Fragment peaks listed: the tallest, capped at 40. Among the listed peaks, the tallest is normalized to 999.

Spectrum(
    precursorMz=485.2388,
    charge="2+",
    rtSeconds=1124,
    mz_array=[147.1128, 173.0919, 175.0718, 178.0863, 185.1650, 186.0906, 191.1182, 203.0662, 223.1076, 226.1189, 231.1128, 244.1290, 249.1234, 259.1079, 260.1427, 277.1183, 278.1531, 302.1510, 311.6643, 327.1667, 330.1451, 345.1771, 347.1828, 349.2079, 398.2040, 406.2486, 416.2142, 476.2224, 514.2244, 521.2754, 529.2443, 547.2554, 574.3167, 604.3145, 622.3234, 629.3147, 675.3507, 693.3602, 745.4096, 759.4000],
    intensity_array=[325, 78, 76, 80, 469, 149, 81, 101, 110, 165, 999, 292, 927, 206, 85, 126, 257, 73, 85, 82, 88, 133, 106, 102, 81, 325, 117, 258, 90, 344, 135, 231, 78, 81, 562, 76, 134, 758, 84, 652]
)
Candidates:
  EFATDKMK (99%)
Modified residues: none | Molecular formula: C42H68N10O14S | Calculated mass: 968.4637 Da | Intensity explained: 56% | From protein: Polyribonucleotide nucleotidyltransferase (pnp, Q18BI4) | Location: 248-255 | Species: Clostridioides difficile | Stretches of unproven order: E1-F2
Fragment annotation: 249.1234 (a2), 693.3602 (y6), 622.3234 (y5), 521.2754 (y4), 147.1128 (y1), 406.2486 (y3), 244.1290 (int DK), 278.1531 (y2), 259.1079 (b2-H2O), 675.3507 (y6-H2O), 345.1771 (int TDK), 277.1183 (b2), 416.2142 (int ATDK), 347.1828 (y6++), 330.1451 (b3-H2O), 311.6643 (y5++), 260.1427 (y2-H2O), 327.1667 (int TDK-H2O), 604.3145 (y5-H2O), 173.0919 (int AT)

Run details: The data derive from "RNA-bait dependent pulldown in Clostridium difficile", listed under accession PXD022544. The biological material was derived from Clostridioides difficile 630. RNA-binding proteins of Clostridium difficile strain 630 were captured from cell lysate with biotinylated bait RNAs on streptavidin beads and identified by mass spectrometry. Sample conditions: strain: 630; material: cell lysate; extract: RNA-bait pull-down eluate (streptavidin beads). Peptides were produced with trypsin as the protease. Acquisition: HCD on Orbitrap Fusion.